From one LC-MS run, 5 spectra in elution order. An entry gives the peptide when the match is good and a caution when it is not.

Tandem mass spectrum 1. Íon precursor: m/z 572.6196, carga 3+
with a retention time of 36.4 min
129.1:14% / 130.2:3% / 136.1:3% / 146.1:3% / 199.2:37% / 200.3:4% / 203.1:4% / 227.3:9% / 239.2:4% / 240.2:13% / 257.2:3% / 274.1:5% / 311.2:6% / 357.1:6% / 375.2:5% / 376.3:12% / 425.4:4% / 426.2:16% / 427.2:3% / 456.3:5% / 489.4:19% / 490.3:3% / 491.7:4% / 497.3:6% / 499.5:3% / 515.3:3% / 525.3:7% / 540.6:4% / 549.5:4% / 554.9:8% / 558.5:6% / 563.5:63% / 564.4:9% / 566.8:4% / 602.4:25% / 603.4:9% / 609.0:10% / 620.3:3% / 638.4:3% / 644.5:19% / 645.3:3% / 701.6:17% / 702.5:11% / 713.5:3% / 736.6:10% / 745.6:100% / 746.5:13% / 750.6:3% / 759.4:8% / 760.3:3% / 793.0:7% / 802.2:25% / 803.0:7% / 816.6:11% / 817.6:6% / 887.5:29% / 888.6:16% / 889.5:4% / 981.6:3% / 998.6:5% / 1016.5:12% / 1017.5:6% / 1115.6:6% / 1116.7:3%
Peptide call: not identified

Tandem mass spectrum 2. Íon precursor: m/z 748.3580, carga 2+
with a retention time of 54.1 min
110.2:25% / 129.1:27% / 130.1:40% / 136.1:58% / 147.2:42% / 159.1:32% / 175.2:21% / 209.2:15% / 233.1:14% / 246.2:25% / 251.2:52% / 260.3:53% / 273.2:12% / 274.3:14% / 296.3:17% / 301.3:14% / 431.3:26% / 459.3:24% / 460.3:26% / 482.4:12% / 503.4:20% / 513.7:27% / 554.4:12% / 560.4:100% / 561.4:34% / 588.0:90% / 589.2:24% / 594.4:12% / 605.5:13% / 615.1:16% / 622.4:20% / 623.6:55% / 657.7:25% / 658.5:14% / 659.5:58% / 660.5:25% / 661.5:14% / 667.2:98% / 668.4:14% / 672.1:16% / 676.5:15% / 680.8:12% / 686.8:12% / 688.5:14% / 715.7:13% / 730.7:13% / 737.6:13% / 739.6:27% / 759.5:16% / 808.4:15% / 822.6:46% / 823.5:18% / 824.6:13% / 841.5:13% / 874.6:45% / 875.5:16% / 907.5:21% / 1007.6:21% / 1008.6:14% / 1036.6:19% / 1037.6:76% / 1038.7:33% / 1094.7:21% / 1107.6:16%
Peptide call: no peptide assigned

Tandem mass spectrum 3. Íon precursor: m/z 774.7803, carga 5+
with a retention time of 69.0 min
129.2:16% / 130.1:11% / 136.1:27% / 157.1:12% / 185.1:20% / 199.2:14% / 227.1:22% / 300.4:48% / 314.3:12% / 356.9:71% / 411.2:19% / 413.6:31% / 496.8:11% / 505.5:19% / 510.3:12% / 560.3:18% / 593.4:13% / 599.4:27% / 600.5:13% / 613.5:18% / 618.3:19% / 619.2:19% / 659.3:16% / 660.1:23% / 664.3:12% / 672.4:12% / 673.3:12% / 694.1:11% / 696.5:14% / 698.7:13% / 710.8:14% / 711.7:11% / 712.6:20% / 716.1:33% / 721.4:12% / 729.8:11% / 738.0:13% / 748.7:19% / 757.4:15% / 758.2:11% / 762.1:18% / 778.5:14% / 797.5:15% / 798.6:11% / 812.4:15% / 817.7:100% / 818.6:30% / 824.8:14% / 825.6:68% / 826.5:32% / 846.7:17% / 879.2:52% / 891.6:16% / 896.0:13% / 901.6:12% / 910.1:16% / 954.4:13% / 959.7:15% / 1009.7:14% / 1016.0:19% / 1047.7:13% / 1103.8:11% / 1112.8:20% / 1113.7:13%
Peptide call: RSFAHLLPSPEPSPEGSYVGQHSQGLGGHYADSYLK as its M+1 isotope
Probability: 70%
Other contenders: RSFAHLLPSPEPSPEGSYVGQHSQ(+0.98)GLGGHYADSYLK (prob. 10%); RSFAHLLPSPEPSPEGSYVGQ(+0.98)HSQGLGGHYADSYLK (prob. 5%)
Assignments under the best match:
129.2:16% a1 or y1-H2O / 130.1:11% unassigned / 136.1:27% imm(Y) / 157.1:12% unassigned / 185.1:20% unassigned / 199.2:14% unassigned / 227.1:22% unassigned / 300.4:48% b5++ / 314.3:12% unassigned / 356.9:71% b6++ / 411.2:19% unassigned / 413.6:31% b7++ / 496.8:11% unassigned / 505.5:19% b9++ / 510.3:12% y4 / 560.3:18% unassigned / 593.4:13% unassigned / 599.4:27% b5 / 600.5:13% b5 iso1 / 613.5:18% unassigned / 618.3:19% unassigned / 619.2:19% unassigned / 659.3:16% unassigned / 660.1:23% unassigned / 664.3:12% unassigned / 672.4:12% unassigned / 673.3:12% unassigned / 694.1:11% unassigned / 696.5:14% y6 / 698.7:13% unassigned / 710.8:14% b13++ / 711.7:11% unassigned / 712.6:20% b6 / 716.1:33% unassigned / 721.4:12% unassigned / 729.8:11% unassigned / 738.0:13% unassigned / 748.7:19% y14++ / 757.4:15% unassigned / 758.2:11% unassigned / 762.1:18% unassigned / 778.5:14% unassigned / 797.5:15% unassigned / 798.6:11% unassigned / 812.4:15% unassigned / 817.7:100% y23+++ / 818.6:30% unassigned / 824.8:14% unassigned / 825.6:68% b7 / 826.5:32% b7 iso1 / 846.7:17% y24+++ / 879.2:52% y25+++ / 891.6:16% unassigned / 896.0:13% unassigned / 901.6:12% unassigned / 910.1:16% unassigned / 954.4:13% y27+++ / 959.7:15% unassigned / 1009.7:14% b9 / 1016.0:19% unassigned / 1047.7:13% unassigned / 1103.8:11% unassigned / 1112.8:20% y21++ / 1113.7:13% unassigned

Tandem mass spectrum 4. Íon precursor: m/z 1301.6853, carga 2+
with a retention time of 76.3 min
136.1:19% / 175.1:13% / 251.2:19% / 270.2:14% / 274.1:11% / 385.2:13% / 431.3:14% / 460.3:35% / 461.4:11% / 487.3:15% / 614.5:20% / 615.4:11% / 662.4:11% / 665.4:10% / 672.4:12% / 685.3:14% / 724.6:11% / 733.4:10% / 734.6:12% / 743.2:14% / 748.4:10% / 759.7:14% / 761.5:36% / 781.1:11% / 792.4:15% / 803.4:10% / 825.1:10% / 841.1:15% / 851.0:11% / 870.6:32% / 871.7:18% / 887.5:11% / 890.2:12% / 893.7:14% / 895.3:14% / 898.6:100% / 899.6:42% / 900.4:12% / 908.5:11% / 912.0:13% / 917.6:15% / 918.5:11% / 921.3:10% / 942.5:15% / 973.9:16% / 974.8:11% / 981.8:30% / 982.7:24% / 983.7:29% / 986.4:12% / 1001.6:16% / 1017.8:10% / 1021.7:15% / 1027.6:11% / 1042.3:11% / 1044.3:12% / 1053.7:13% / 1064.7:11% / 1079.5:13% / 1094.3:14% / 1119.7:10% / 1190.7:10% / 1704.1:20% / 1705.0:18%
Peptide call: KVTSVVFHPSQDLVFSASPDATIR as its M+1 isotope
Probability: 80%
Assignments:
136.1:19% unassigned / 175.1:13% y1 / 251.2:19% unassigned / 270.2:14% y2-H2O / 274.1:11% unassigned / 385.2:13% unassigned / 431.3:14% unassigned / 460.3:35% y4 / 461.4:11% y4 iso1 / 487.3:15% a5 / 614.5:20% b6 / 615.4:11% unassigned / 662.4:11% unassigned / 665.4:10% unassigned / 672.4:12% y6 / 685.3:14% unassigned / 724.6:11% unassigned / 733.4:10% unassigned / 734.6:12% unassigned / 743.2:14% unassigned / 748.4:10% unassigned / 759.7:14% y7 / 761.5:36% b7 / 781.1:11% unassigned / 792.4:15% unassigned / 803.4:10% unassigned / 825.1:10% unassigned / 841.1:15% unassigned / 851.0:11% unassigned / 870.6:32% a8 / 871.7:18% unassigned / 887.5:11% unassigned / 890.2:12% unassigned / 893.7:14% unassigned / 895.3:14% unassigned / 898.6:100% b8 / 899.6:42% b8 iso1 / 900.4:12% unassigned / 908.5:11% unassigned / 912.0:13% unassigned / 917.6:15% y9 / 918.5:11% y9 iso1 / 921.3:10% y17++ / 942.5:15% unassigned / 973.9:16% unassigned / 974.8:11% unassigned / 981.8:30% unassigned / 982.7:24% unassigned / 983.7:29% unassigned / 986.4:12% unassigned / 1001.6:16% unassigned / 1017.8:10% unassigned / 1021.7:15% unassigned / 1027.6:11% unassigned / 1042.3:11% unassigned / 1044.3:12% y19++ / 1053.7:13% unassigned / 1064.7:11% y10 or b10-H2O / 1079.5:13% unassigned / 1094.3:14% unassigned / 1119.7:10% unassigned / 1190.7:10% unassigned / 1704.1:20% y16 / 1705.0:18% y16 iso1

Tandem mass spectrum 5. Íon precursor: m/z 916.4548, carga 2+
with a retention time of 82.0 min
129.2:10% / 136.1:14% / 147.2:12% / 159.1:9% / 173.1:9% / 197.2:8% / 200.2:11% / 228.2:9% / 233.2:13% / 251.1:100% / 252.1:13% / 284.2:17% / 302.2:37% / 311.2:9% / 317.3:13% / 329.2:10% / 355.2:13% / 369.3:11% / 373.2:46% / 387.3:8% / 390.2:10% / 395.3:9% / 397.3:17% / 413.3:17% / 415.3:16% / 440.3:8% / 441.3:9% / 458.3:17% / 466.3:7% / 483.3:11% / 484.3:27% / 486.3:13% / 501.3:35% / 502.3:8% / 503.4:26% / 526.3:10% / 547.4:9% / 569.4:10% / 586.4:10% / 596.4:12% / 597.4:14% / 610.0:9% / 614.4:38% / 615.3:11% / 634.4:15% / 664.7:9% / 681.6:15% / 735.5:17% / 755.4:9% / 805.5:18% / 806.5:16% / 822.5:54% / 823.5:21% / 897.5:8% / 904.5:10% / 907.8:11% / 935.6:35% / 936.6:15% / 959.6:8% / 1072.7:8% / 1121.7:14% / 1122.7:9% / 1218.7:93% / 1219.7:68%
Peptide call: IN(+0.98)GEAQPWLSTSTEGLK
Probability: 98%
Assignments:
129.2:10% y1-H2O / 136.1:14% unassigned / 147.2:12% y1 / 159.1:9% imm(W) / 173.1:9% unassigned / 197.2:8% unassigned / 200.2:11% unassigned / 228.2:9% unassigned / 233.2:13% unassigned / 251.1:100% unassigned / 252.1:13% unassigned / 284.2:17% unassigned / 302.2:37% unassigned / 311.2:9% unassigned / 317.3:13% y3 / 329.2:10% unassigned / 355.2:13% unassigned / 369.3:11% unassigned / 373.2:46% unassigned / 387.3:8% a4 / 390.2:10% unassigned / 395.3:9% unassigned / 397.3:17% b4-H2O / 413.3:17% unassigned / 415.3:16% b4 / 440.3:8% unassigned / 441.3:9% unassigned / 458.3:17% a5 / 466.3:7% unassigned / 483.3:11% unassigned / 484.3:27% unassigned / 486.3:13% b5 / 501.3:35% unassigned / 502.3:8% unassigned / 503.4:26% unassigned / 526.3:10% unassigned / 547.4:9% y5 / 569.4:10% unassigned / 586.4:10% a6 / 596.4:12% b6-H2O / 597.4:14% b6-NH3 / 610.0:9% y11++ / 614.4:38% b6 / 615.3:11% b6 iso1 / 634.4:15% y6 / 664.7:9% unassigned / 681.6:15% unassigned / 735.5:17% y7 / 755.4:9% unassigned / 805.5:18% y8-NH3 / 806.5:16% unassigned / 822.5:54% y8 / 823.5:21% y8 iso1 / 897.5:8% b8 / 904.5:10% unassigned / 907.8:11% unassigned / 935.6:35% y9 / 936.6:15% y9 iso1 / 959.6:8% unassigned / 1072.7:8% unassigned / 1121.7:14% y10 / 1122.7:9% y10 iso1 / 1218.7:93% y11 / 1219.7:68% y11 iso1

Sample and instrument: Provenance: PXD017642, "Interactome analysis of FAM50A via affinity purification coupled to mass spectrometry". In terms of species, the sample is from Homo sapiens. The sample: strain: HEK-293T/17; material: cells, whole-cell extract; extract: streptavidin affinity purification, on-bead tryptic digest. The digesting enzyme was trypsin. Spectra were acquired by HCD fragmentation; the instrument was Orbitrap Fusion. Fragment masses are of low resolution, good to about 0.5 m/z.